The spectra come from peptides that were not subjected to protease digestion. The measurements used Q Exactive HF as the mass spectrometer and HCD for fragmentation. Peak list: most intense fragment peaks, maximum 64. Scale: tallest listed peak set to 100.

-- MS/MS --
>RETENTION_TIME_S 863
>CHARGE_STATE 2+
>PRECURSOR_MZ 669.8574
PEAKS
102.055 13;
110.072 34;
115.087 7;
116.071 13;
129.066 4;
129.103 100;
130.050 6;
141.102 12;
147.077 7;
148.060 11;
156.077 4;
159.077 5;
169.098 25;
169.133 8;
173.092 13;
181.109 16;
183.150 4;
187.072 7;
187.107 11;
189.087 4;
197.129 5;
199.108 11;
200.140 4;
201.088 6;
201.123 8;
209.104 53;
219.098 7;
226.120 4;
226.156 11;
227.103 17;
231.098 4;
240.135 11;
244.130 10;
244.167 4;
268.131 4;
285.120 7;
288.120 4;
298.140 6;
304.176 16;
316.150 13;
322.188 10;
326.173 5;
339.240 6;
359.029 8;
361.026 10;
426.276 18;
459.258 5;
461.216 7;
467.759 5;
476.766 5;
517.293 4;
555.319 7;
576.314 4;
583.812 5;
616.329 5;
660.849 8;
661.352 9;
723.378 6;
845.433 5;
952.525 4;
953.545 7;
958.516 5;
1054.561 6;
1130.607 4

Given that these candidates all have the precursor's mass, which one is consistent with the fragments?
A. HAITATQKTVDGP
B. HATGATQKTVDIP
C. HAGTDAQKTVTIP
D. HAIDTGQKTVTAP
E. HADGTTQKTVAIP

Result: A, HAITATQKTVDGP.

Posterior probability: 99%
Peak labels: 110.072 imm H; 116.071 y1+; 173.092 y2+; 181.109 a2+; 209.104 b2+; 288.120 y3+; 298.140 internal TVD-H2O; 304.176 b3-H2O+; 316.150 internal TVD; 322.188 b3+; 459.258 internal TQKT; 467.759 b9-H2O++; 476.766 b9++; 517.293 b10-H2O++; 583.812 b11++; 616.329 y6+; 660.849 precursor-H2O++; 661.352 precursor-H2O++ isotope; 723.378 b7+; 845.433 y8+; 952.525 b9+; 1130.607 y11+